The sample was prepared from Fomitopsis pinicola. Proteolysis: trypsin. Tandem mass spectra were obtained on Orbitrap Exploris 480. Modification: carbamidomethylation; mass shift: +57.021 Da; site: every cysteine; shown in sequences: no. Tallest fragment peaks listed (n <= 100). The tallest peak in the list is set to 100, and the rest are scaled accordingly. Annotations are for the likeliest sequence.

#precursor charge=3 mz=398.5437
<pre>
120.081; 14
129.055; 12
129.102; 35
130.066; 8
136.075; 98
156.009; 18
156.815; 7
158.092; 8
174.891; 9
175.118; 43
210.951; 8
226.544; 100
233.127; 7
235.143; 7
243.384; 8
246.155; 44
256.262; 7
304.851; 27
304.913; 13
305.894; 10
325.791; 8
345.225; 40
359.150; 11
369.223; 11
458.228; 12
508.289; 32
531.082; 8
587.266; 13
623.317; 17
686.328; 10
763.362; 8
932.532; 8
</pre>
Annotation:
* 175.118 = y1
* 246.155 = y2
* 345.225 = y3
* 508.289 = y4
* 623.317 = y5
* 458.228 = b4
* 686.328 = b6
* 158.092 = y1-17
* 136.075 = imm(Y)
Leading candidate: VKDDLDYVAR (98%)
Modified residues: none | Formula: C52H84N14O18 | Theoretical neutral mass: 1192.6088 Da | Matched intensity: 46% | Cleavages seen: 6 of 9 | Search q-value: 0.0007 | Protein match: Actin cytoskeleton-regulatory complex protein PAN1 (FOMPIDRAFT_1031532, S8E0R5) | Residues: 446-455 | Observed mass: 1192.609 Da | Residues whose order the peaks leave open: V1-D4